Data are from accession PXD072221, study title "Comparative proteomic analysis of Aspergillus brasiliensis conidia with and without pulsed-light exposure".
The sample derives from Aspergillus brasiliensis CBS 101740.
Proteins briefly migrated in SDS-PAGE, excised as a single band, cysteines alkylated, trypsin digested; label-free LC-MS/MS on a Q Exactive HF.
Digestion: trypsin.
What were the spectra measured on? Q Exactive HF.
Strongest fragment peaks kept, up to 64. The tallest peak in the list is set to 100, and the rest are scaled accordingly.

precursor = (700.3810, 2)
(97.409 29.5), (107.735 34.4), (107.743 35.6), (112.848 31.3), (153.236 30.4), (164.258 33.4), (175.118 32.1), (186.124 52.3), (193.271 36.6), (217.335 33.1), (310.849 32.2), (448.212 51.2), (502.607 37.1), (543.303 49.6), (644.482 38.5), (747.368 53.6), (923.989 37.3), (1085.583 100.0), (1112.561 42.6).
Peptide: GKEPLKLADGSER 90%
Elemental formula: C59H102N18O21 | Calculated monoisotopic mass: 1398.7467 Da | Precursor mass error: +0.5 ppm | Protein match: Fumarylacetoacetase (ASPBRDRAFT_25267, A0A1L9V109)
Identified fragments:
175.118,y1
186.124,b2
448.212,y4
543.303,y10 2+
747.368,y7
1085.583,y10